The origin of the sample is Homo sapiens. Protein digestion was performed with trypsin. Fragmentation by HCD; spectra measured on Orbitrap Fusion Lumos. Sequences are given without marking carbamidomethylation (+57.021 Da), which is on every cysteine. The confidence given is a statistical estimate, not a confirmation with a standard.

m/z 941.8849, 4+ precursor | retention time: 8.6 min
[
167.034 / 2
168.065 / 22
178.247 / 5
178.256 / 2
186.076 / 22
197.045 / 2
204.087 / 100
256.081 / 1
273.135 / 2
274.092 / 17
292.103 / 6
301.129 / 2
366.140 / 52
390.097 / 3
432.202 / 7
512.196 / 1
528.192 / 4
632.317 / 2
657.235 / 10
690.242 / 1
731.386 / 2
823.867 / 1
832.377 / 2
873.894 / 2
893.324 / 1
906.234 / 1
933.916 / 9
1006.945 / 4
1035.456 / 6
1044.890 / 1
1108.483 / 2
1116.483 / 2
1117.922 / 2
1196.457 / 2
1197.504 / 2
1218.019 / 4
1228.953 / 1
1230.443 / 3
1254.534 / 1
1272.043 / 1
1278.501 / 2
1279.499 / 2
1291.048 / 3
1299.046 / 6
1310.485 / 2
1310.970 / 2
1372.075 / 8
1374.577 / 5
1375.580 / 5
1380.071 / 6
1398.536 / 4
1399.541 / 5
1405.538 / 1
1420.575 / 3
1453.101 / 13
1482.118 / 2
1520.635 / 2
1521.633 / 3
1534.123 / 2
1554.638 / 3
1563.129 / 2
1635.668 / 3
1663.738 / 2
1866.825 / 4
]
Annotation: 432.20 y3; 632.32 y5; 731.39 y6; 301.13 b2; 273.14 a2; 168.07 HexNAc-2H2O; 186.08 HexNAc-H2O; 204.09 HexNAc; 274.09 NeuAc-H2O; 292.10 NeuAc; 366.14 HexHexNAc; 512.20 HexHexNAcFuc; 528.19 Hex2HexNAc; 657.24 HexHexNAcNeuAc; 832.38 Y0(2+); 933.92 Y1(2+); 1006.95 Y1+Fuc(2+); 1035.46 Y2(2+); 1108.48 Y2+Fuc(2+); 1116.48 Y3(2+); 1197.50 Y4(2+); 1663.74 Y0; 1866.83 Y1
Best candidate: HYTN(HexNAc5Hex4Fuc1NeuAc1)SSQDVTVPCR, fairly confident
Mods: an N-glycan of composition HexNAc5Hex4Fuc1NeuAc1 on N4; Explained intensity: 70%; Bond coverage: 4 of 13; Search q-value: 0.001